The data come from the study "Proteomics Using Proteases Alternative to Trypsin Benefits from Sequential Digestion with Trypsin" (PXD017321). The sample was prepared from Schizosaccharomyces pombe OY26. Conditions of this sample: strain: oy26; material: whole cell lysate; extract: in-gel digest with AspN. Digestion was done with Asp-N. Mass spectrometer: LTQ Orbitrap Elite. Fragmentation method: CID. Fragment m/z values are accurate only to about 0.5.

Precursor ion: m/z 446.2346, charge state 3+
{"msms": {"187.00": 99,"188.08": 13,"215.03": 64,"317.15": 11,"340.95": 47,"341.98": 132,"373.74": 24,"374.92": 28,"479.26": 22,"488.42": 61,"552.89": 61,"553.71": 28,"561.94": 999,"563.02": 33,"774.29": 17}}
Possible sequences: {"DVFEKWNTGKL": "probable"}
Calculated mass: 1335.6823 Da | Bonds covered: 3 of 10 | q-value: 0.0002 | Protein match: 6-phosphogluconate dehydrogenase, decarboxylating (SPBC660.16, P78812) | Residues: 221-231 | Taxon: Schizosaccharomyces pombe | Neutral mass: 1335.682 Da
Ions assigned: 187.00 [a2]; 215.03 [b2]; 317.15 [y3]; 374.92 [y9^3+]; 479.26 [y8-18^2+]; 488.42 [y8^2+]; 552.89 [y9-18^2+]; 561.94 [y9^2+]